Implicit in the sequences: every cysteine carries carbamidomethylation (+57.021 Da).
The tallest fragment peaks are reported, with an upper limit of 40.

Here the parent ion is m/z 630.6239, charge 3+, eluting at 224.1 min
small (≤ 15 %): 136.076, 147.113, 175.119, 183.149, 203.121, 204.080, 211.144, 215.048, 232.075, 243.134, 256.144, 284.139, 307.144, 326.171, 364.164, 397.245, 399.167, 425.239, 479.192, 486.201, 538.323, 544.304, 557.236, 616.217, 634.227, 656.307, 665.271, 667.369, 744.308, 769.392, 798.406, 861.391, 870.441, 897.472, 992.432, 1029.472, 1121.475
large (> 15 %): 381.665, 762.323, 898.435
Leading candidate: ACPLDVLEMVPWDGCK, probability 99%
Modified residues: only the fixed ones
Chemical formula: C82H128N20O25S3
Calculated monoisotopic mass: 1888.8522 Da
Bond coverage: 12 of 15
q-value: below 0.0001
Order taken from the database: A1-C2, P3-D5
Labelled peaks: y6 (762.323); y6++ (381.665); b8 (898.435); internal-PLD (326.171); b2 (232.075); b6 (656.307); y4 (479.192); y3 (364.164); y5 (665.271); internal-PLDVLE (667.369); internal-PLDV (425.239); y7 (861.391); b7 (769.392); y8 (992.432); a2 (204.080); b9 (1029.472); internal-PLDVL (538.323); internal-PWD (399.167); y9 (1121.475); internal-PW (284.139); internal-PWDGC (616.217); y6-H2O (744.308); internal-PL-CO (183.149); internal-LE (243.134); b5 (557.236); internal-PW-CO (256.144); a8 (870.441); internal-CPLD (486.201); y1 (147.113); y2 (307.144); internal-PL (211.144)

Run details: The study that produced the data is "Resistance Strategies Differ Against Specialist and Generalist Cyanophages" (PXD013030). Conditions of this sample: organism: Synechococcus; treatment: cyanophage infection. Enzymatic digestion was performed using trypsin. Mass spectrometer Q Exactive, fragmentation HCD.